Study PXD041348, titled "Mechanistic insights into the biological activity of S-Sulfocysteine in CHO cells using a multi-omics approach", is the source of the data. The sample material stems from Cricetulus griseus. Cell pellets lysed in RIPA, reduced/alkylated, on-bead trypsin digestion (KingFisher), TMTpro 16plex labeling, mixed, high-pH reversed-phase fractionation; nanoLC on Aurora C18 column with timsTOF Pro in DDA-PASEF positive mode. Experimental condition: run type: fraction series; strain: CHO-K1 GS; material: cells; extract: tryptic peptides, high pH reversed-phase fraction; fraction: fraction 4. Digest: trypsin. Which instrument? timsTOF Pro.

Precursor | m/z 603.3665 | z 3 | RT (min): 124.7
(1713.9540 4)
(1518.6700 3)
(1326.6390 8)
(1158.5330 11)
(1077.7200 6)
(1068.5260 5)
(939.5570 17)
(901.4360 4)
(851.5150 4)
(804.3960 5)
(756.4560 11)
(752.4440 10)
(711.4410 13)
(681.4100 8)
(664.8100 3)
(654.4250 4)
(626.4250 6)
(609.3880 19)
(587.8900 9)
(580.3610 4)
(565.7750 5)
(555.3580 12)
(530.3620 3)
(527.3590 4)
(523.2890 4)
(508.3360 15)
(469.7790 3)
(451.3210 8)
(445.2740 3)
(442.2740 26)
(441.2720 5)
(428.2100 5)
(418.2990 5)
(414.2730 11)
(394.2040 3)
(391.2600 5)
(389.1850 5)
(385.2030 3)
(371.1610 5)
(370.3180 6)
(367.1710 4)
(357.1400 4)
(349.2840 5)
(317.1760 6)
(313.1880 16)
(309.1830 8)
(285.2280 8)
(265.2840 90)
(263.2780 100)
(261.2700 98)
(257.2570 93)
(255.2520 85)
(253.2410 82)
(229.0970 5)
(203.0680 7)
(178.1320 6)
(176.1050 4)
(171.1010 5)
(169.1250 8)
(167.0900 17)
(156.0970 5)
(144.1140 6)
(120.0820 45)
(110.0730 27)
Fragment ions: 451.3210 [y1 +K[TMTpro]], 508.3360 [y2 +G], 609.3880 [y3 +T], 756.4560 [y4 +F], 442.2740 [b1 +[TMTpro]-H], 555.3580 [b2 +L], 654.4250 [b3 +V], 711.4410 [b4 +G], 939.5570 [b6 +ID], 414.2730 [a1], 527.3590 [a2], 626.4250 [a3], 110.0730 [imm H], 120.0820 [imm F]
Candidates, best first:
1. [TMTpro]-HLVGIDIFTGK[TMTpro] [99%]
Calculated monoisotopic mass: 1807.0853 Da
Precursor error: -4.2 ppm
Matched intensity: 21%
Measured neutral mass: 1807.078 Da
Peptide ends: one end was not made by the enzyme
Order taken from the database: I5-D6